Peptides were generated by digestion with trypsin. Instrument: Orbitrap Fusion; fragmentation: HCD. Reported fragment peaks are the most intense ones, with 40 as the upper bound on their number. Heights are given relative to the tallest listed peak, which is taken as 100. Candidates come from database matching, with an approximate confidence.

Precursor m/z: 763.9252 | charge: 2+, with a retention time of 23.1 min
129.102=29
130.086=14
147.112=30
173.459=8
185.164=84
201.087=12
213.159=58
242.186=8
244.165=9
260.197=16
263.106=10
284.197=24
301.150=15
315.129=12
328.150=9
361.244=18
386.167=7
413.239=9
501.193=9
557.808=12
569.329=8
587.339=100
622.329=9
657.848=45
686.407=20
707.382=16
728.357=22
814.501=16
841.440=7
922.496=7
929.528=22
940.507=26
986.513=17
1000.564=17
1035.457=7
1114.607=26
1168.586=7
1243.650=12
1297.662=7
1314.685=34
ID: IVAENADKVPE[Methyl]SLK
Confidence in the match: toss-up
Peak labels:
129.102=29 y1-H2O
130.086=14 y1-NH3
147.112=30 y1
173.459=8 ?
185.164=84 a2
201.087=12 AE internal
213.159=58 b2
242.186=8 y2-H2O
244.165=9 ?
260.197=16 y2
263.106=10 ?
284.197=24 b3
301.150=15 ?
315.129=12 AEN internal
328.150=9 PE[Methyl]S internal
361.244=18 ?
386.167=7 AENA internal
413.239=9 b4
501.193=9 ?
557.808=12 y10^2+
569.329=8 y5-H2O
587.339=100 y5
622.329=9 y11^2+
657.848=45 y12^2+
686.407=20 y6
707.382=16 y13^2+
728.357=22 ?
814.501=16 y7
841.440=7 b8
922.496=7 b9-H2O
929.528=22 y8
940.507=26 b9
986.513=17 ?
1000.564=17 y9
1035.457=7 ?
1114.607=26 y10
1168.586=7 ?
1243.650=12 y11
1297.662=7 y12-NH3
1314.685=34 y12